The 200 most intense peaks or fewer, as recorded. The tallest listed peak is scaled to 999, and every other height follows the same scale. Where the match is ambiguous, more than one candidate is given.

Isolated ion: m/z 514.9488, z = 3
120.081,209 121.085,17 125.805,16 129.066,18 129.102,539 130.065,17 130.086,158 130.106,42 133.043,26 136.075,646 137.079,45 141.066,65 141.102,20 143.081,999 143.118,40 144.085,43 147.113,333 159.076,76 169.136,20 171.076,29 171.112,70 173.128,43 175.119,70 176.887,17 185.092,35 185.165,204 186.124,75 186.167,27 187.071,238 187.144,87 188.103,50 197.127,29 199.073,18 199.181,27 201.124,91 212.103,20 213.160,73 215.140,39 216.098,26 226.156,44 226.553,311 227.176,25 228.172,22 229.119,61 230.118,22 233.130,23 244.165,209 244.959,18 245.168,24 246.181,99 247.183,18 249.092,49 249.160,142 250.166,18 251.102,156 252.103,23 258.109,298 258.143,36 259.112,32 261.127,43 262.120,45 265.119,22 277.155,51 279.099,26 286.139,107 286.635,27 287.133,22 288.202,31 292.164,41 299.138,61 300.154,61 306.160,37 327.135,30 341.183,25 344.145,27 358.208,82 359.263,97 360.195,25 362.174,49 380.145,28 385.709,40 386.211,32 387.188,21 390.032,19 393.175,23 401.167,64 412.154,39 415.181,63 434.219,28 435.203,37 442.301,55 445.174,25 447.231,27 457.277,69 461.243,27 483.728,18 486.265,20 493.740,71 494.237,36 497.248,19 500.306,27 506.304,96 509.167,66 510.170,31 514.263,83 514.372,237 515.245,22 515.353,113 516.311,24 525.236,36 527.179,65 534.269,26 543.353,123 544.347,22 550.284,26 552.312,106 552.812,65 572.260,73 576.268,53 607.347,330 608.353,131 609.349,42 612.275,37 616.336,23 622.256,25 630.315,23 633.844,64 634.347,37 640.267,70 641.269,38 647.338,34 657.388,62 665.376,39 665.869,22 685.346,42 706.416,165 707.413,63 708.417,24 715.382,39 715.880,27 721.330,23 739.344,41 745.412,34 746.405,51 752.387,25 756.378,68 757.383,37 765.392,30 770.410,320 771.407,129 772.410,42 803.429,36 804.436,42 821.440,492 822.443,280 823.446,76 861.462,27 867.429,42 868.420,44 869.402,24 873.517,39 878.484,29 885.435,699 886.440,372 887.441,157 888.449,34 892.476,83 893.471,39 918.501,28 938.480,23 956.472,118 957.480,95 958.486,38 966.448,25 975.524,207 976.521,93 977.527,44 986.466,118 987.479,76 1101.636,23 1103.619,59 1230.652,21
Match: IYYKGGGFSIVNPK
Est. probability: 99%
Lower-ranked matches: none found
Modifications: none; Theoretical neutral mass: 1541.8242 Da; Cleavages seen: 10 of 13; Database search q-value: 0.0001; Observed mass: 1541.825 Da
Fragment assignments:
* 136.075 = immonium Y
* 129.102 = y1-H2O+
* 147.113 = y1+
* 120.081 = immonium F
* 244.165 = y2+
* 975.524 = y10+
* 130.086 = y1-NH3+
* 249.160 = a2+
* 552.312 = y11++
* 976.521 = y10+ isotope
* 358.208 = y3+
* 457.277 = y4+
* 552.812 = y11++ isotope
* 633.844 = y12++
* 657.388 = y6+
* 1103.619 = y11+
* 277.155 = b2+
* 262.120 = int(GGF)
* 137.079 = immonium Y isotope
* 977.527 = y10+ 2nd isotope
* 226.156 = y2-H2O+
* 130.106 = y1-H2O+ isotope
* 715.382 = y13++
* 634.347 = y12++ isotope
* 918.501 = y9+
* 715.880 = y13++ isotope
* 341.183 = y3-NH3+
* 245.168 = y2+ isotope
* 250.166 = a2+ isotope
* 121.085 = immonium F isotope

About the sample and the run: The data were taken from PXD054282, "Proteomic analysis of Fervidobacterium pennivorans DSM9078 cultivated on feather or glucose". Derived from Fervidobacterium pennivorans DSM 9078. Sample details: strain: DSM 9078; genome: CP003260. Proteins were proteolysed with trypsin. Spectra from Orbitrap Exploris 480.